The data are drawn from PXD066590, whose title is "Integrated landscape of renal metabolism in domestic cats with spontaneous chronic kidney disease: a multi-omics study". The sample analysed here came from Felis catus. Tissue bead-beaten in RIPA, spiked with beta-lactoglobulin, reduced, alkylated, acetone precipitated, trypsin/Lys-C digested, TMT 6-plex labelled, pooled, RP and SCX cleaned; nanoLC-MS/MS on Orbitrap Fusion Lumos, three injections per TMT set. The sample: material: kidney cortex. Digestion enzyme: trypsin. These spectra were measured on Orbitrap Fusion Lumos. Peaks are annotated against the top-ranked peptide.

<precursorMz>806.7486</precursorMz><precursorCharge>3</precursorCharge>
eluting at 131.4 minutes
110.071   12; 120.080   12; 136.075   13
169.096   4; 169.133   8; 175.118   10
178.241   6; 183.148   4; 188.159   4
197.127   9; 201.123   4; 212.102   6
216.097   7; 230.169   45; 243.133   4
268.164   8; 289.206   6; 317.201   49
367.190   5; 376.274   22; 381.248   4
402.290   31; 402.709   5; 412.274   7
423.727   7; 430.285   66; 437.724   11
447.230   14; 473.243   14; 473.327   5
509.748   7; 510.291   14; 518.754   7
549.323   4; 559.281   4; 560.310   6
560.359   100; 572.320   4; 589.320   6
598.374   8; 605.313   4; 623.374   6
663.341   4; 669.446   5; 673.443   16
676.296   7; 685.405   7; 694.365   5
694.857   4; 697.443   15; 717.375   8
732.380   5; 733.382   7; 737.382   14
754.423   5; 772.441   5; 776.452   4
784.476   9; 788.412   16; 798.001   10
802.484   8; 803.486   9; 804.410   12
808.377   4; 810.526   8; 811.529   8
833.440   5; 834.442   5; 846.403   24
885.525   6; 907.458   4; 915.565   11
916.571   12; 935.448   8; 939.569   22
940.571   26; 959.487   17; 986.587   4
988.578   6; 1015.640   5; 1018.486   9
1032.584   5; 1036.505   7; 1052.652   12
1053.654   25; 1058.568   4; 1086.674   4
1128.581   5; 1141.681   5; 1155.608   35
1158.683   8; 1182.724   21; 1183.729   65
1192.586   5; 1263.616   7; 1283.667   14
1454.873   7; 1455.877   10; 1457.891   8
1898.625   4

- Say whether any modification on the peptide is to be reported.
  Yes, it has a TMT 6/10/11-plex tag on the N-terminus and oxidation on M2.

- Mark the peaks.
    175.118 y1
  230.169 whole tag
  447.230 y5
  605.313 b3
  676.296 y7
  733.382 b4
  804.410 b5
  846.403 y9
  907.458 y19(2+)
  935.448 b6
  959.487 y10
  1018.486 b7-18
  1036.505 b7
  1058.568 y11
  1128.581 b9-64
  1155.608 y12
  1192.586 b9
  1263.616 b10
  1283.667 y14

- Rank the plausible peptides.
  [TMT6plex]-IM[Oxidation]DQAMTVGAPVIGLNDSGGAR
Match confidence: 0.98

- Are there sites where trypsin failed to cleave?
  There are none.